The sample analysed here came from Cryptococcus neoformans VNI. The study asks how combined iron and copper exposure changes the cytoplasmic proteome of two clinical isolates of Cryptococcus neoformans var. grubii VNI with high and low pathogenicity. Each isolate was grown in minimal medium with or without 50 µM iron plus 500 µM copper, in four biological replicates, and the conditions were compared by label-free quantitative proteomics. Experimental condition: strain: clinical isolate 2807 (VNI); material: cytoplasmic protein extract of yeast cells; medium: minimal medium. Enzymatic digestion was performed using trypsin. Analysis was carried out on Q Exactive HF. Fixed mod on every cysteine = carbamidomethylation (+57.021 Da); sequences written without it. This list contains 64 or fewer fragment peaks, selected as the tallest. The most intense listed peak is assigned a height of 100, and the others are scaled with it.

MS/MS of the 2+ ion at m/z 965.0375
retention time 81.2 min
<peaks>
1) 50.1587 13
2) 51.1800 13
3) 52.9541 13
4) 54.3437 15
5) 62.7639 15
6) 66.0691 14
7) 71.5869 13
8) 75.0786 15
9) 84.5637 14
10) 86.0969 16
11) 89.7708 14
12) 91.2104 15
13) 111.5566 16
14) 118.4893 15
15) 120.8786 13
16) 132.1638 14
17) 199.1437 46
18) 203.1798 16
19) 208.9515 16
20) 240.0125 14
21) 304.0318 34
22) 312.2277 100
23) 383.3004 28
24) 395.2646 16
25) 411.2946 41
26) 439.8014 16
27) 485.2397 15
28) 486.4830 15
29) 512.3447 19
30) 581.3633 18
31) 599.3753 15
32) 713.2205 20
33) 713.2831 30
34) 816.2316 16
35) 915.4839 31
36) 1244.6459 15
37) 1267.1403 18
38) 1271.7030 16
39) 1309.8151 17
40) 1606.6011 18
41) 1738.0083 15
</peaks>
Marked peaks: y8 = 915.4839 | b2 +VV = 199.1437 | b3 +L = 312.2277 | b4 +V = 411.2946 | b5 +T = 512.3447 | b6 +S = 599.3753 | b6-H2O = 581.3633 | a4 = 383.3004 | imm L/I = 86.0969
Proposed peptides:
* VVLVTSGGTTVPLESNTVR (90%)
Chemical formula: C83H145N23O29
Calculated mass: 1928.0579 Da
Explained intensity: 38%
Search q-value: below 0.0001
Order not fixed by the main ion series: G7-V11, P12-R19